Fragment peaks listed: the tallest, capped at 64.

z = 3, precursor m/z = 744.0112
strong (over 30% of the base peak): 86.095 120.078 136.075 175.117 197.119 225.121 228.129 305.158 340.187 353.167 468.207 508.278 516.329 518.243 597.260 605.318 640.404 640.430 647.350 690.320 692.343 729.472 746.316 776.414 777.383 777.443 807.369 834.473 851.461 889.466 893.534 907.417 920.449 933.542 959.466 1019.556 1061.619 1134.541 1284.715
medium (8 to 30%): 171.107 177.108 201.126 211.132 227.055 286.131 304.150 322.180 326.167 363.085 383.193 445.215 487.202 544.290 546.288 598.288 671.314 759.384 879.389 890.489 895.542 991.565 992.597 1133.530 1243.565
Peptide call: GLQPLEFSDC(cam)YLDSPWFR (90%)
Modified residues: carbamidomethylation on C10
Theoretical neutral mass: 2229.0201 Da
Cleavages seen: 6 of 17
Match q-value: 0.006
Measured neutral mass: 2229.012 Da
Annotation:
* 86.095 = imm L/I
* 120.078 = imm F
* 136.075 = imm Y
* 175.117 = y1
* 305.158 = y2-17
* 322.180 = y2
* 605.318 = y4
* 692.343 = y5
* 807.369 = y6
* 920.449 = y7

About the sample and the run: The biological source of the sample is Homo sapiens. Tryptic digest of 4 µg cell lysate injected directly on a 2 m, 100 µm i.d. monolithic silica C18 capillary column; 8 h gradient at 500 nL/min; TripleTOF 5600; UniProt search, 1% FDR. The protein sample was treated with trypsin for digestion. Instrument of acquisition: TripleTOF 5600.